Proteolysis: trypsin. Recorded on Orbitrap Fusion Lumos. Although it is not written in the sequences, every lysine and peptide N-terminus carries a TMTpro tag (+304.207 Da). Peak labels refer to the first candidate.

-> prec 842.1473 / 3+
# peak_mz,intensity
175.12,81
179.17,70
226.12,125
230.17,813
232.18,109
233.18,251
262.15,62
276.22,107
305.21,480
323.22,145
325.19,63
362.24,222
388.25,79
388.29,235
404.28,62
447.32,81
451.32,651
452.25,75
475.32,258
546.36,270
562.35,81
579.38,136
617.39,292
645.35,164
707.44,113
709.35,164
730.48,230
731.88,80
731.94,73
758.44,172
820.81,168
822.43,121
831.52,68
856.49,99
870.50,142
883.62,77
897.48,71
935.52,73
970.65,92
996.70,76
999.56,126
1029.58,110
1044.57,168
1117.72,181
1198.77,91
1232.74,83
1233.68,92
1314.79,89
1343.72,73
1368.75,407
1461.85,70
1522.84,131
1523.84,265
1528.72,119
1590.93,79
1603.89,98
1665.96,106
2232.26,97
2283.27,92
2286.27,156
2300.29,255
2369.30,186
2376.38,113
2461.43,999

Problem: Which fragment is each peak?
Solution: 451.32 y1 | 579.38 y2 | 707.44 y3 | 870.50 y4 | 362.24 b1 | 475.32 b2 | 546.36 b3 | 617.39 b4 | 730.48 b5 | 831.52 b6 | 562.35 y2-NH3 | 1029.58 b8-CH4SO | 1590.93 b10-CH4SO | 447.32 a2 | 820.81 p-CH4SO 3+ | 305.21 cleaved tag

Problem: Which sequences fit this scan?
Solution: GLAAITM(+15.99)DKEYQQK - high